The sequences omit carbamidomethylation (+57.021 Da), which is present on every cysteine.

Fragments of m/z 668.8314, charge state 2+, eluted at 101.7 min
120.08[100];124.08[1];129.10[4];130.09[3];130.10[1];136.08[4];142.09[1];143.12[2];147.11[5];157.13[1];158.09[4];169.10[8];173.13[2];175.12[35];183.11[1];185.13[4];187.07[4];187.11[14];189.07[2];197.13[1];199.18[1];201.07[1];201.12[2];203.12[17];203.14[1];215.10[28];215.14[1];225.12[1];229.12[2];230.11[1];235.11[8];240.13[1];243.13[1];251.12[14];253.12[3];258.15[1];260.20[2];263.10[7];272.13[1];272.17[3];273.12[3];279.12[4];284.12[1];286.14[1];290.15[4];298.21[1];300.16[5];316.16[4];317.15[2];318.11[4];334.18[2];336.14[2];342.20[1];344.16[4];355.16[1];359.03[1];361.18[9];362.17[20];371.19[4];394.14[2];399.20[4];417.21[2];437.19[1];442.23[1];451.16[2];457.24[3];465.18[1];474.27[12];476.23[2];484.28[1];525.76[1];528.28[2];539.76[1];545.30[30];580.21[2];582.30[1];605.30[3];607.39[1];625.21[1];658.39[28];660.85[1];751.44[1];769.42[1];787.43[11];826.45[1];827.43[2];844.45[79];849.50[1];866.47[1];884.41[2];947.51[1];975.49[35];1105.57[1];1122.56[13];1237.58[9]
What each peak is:
  120.08 imm F
  157.13 internal IA-CO
  158.09 y1-NH3
  175.12 y1
  185.13 internal IA
  187.07 internal GE
  187.11 a2
  189.07 internal MG
  215.10 b2
  215.14 internal EI-CO
  225.12 internal EI-H2O
  235.11 internal DF-CO
  243.13 internal EI
  251.12 internal FM-CO
  263.10 internal DF
  273.12 y2-NH3
  279.12 internal FM
  290.15 y2
  298.21 internal IAL
  300.16 internal GEI
  318.11 internal MGE
  334.18 a3
  336.14 internal FMG
  344.16 b3-H2O
  361.18 y3
  362.17 b3
  371.19 internal GEIA
  394.14 internal DFM
  451.16 internal DFMG
  457.24 y4-NH3
  465.18 internal FMGE
  474.27 y4
  528.28 y5-NH3
  545.30 y5
  658.39 y6
  769.42 y7-H2O
  787.43 y7
  826.45 y8-H2O
  844.45 y8
  975.49 y9
  1122.56 y10
  1237.58 y11
First choice: VDFMGEIALADR
Conf.: high, 99%
Alternatives: none in contention
Molecular formula: C58H93N15O19S; Calculated monoisotopic mass: 1335.6493 Da; Precursor mass error: -0.8 ppm; Intensity explained: 81%; Precursor neutral mass: 1335.648 Da

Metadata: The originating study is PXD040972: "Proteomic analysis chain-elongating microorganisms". The sample: organism: Clostridium kluyveri-dominated enrichment culture; material: cell pellet; medium: mineral medium. Digestion protease: trypsin. Precursors were fragmented using HCD; instrument: Q Exactive.